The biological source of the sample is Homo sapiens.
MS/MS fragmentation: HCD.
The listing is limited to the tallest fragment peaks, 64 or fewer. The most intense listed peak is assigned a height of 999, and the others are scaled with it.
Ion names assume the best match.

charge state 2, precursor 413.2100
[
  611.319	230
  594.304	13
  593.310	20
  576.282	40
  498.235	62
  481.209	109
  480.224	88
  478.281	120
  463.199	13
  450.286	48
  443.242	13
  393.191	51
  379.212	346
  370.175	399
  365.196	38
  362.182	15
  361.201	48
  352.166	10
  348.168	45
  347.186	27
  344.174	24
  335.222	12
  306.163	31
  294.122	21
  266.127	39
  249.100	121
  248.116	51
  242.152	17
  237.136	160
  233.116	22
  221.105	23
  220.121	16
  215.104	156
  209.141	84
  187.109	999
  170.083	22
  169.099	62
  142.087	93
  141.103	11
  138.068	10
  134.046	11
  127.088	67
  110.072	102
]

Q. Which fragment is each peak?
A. 134.05: y1 +D; 233.12: y2 +V; 370.18: y3 +H; 498.24: y4 +Q; 611.32: y5 +L; 306.16: y5²⁺; 215.10: b2 +DV; 593.31: b5 +LQH; 352.17: y3-H2O; 480.22: y4-H2O; 481.21: y4-NH3; 347.19: y6-NH3²⁺; 576.28: b5-NH3; 187.11: a2; 209.14: internal-HV-CO; 237.14: internal-HV; 242.15: internal-LQ; 266.13: internal-QH; 365.20: internal-QHV; 379.21: internal-LQH; 478.28: internal-VLQH; 110.07: immonium H

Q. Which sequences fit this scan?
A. DVLQHVD 99%